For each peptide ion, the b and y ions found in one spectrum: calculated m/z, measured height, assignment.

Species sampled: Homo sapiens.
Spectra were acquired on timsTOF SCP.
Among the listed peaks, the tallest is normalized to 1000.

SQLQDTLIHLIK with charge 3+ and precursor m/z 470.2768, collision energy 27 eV
329.1819[329] "b3";
368.7576[595] "y6 2+";
373.2809[468] "y3";
419.2815[1000] "y7 2+";
476.7949[823] "y8 2+";
510.3398[917] "y4";
540.8242[601] "y9 2+";
597.3663[620] "y10 2+";
623.4239[335] "y5";
736.5080[633] "y6";
837.5557[335] "y7";
952.5826[665] "y8";
1080.6411[354] "y9"

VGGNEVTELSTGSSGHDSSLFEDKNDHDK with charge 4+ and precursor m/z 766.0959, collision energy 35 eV
328.1616[630] "b4";
457.2041[669] "b5";
556.2725[897] "b6";
628.2686[409] "y5";
630.7964[614] "y10 2+";
717.8284[851] "y12 2+";
756.3635[1000] "y6";
786.3629[346] "b8";
872.3821[590] "y15 2+";
899.4469[851] "b9";
915.8981[71] "y16 2+";
959.4141[779] "y17 2+";
986.4789[575] "b10";
987.9249[488] "y18 2+";
1000.4330[457] "y8";
1038.4487[575] "y19 2+";
1081.9647[842] "y20 2+";
1367.6074[512] "y25 2+"

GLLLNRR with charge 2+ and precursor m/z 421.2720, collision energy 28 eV
284.1969[1000] "b3";
331.2201[521] "y2";
397.2809[256] "b4";
445.2630[915] "y3";
558.3470[624] "y4";
667.4250[598] "b6";
671.4311[880] "y5"

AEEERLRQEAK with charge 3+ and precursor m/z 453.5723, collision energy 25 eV
330.1296[284] "b3";
450.7723[362] "y7 2+";
459.1722[184] "b4";
506.7621[439] "b8 2+";
515.2936[384] "y8 2+";
571.2834[627] "b9 2+";
579.8149[1000] "y9 2+";
606.8020[417] "b10 2+";
631.3522[173] "y5";
644.3362[410] "y10 2+";
744.4363[203] "y6"

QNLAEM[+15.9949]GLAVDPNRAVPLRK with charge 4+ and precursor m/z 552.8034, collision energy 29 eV
356.1928[359] "b3";
513.3508[438] "y4";
525.8302[686] "y9 2+";
556.2725[627] "b5";
583.3436[1000] "y10 2+";
632.8779[490] "y11 2+";
668.3964[928] "y12 2+";
753.4492[634] "y14 2+";
760.3294[634] "b7";
826.9669[529] "y15 2+"

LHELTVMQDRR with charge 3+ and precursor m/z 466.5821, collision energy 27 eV
251.1503[296] "b2";
331.2201[274] "y2";
380.1928[229] "b3";
446.2470[213] "y3";
453.2347[369] "y7 2+";
493.2769[373] "b4";
509.7768[758] "y8 2+";
574.2980[1000] "y9 2+";
574.3056[395] "y4";
594.3246[401] "b5";
642.8275[41] "y10 2+";
693.3930[280] "b6";
705.3461[252] "y5";
905.4622[220] "y7";
952.4921[201] "b8";
1018.5462[169] "y8"

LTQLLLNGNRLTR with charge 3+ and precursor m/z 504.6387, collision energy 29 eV
215.1390[658] "b2";
343.1976[863] "b3";
456.2816[778] "b4";
528.8173[820] "y9 2+";
585.3593[1000] "y10 2+";
649.3886[923] "y11 2+";
669.3986[966] "b12 2+"

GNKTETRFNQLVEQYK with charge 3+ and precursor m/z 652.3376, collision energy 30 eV
284.1423[102] "y4 2+";
300.1666[206] "b3";
310.1761[198] "y2";
390.2185[119] "y6 2+";
401.2143[91] "b4";
438.2347[176] "y3";
454.2478[137] "y7 2+";
467.7407[92] "b8 2+";
524.7621[135] "b9 2+";
530.2569[112] "b5";
567.2773[189] "y4";
584.8035[75] "y9 2+";
588.7914[149] "b10 2+";
631.3046[117] "b6";
645.3335[69] "b11 2+";
662.8541[138] "y10 2+";
666.3457[198] "y5";
694.8677[171] "b12 2+";
713.3779[275] "y11 2+";
759.3890[126] "b13 2+";
777.8992[318] "y12 2+";
779.4298[153] "y6";
787.4057[40] "b7";
823.4183[267] "b14 2+";
828.4230[1000] "y13 2+";
892.4705[186] "y14 2+";
904.9500[208] "b15 2+";
907.4883[77] "y7";
934.4741[73] "b8";
949.4919[58] "y15 2+";
1021.5313[68] "y8";
1048.5171[67] "b9";
1168.5997[18] "y9";
1176.5756[84] "b10";
1289.6597[28] "b11";
1388.7281[77] "b12"